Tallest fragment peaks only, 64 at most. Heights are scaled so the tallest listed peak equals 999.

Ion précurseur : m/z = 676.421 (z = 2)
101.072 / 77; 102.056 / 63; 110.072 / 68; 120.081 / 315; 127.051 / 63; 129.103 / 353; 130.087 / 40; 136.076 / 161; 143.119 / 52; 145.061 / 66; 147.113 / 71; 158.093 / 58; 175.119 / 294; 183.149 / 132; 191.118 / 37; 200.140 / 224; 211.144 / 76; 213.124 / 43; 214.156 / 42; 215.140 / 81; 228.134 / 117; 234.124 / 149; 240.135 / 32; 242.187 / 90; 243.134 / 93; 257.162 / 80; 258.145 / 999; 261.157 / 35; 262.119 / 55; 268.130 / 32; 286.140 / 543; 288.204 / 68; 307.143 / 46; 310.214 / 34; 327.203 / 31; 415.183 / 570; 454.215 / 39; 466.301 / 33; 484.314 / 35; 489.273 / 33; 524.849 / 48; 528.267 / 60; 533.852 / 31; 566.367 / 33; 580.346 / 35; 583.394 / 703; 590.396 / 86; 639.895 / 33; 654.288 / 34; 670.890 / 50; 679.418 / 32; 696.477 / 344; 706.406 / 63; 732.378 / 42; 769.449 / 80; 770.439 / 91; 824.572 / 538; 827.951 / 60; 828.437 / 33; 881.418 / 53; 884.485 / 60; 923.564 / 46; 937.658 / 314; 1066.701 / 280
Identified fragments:
175.12	y1 +R
583.39	y5
696.48	y6 +I
824.57	y7 +K
937.66	y8 +I
1066.70	y9 +E
533.85	y9++
590.40	y10++ +L
286.14	b2 +[+57.0215]-DL
415.18	b3 +E
528.27	b4 +I
769.45	b6 +KI
158.09	y1-NH3
257.16	y2-NH3
566.37	y5-NH3
524.85	y9-H2O++
268.13	b2-H2O
145.06	a1
258.15	a2
183.15	internal IP-CO
211.14	internal IP
215.14	internal LE-CO
242.19	internal IK
243.13	internal LE
310.21	internal PIV
484.31	internal LEIK
102.06	immonium E
Top hit: [+57.0215]-DLEIKIPIVVR
Est. probability: 80%
Other contenders: D[+57.0215]LEIKIPIVVR (confidence 10%)
The fragments leave the site open.
From protein: Succinate--CoA ligase [ADP-forming] subunit beta, mitochondrial (SUCLA2, A0A287AR48)
Measured neutral mass: 1350.827 Da

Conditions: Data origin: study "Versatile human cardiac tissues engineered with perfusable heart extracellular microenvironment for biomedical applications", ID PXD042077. Taxon: Sus scrofa domesticus. Decellularized porcine heart extracellular matrix (HEM) hydrogel, used as a scaffold for engineered human cardiac tissues, was profiled by bottom-up proteomics. The design tests reproducibility across production batches from one donor (A#1–A#3) and across different donor hearts (A, B, C). Sample conditions: material: decellularized heart extracellular matrix hydrogel. Proteolysis: trypsin. Note that the data were acquired on Q Exactive HF with HCD fragmentation.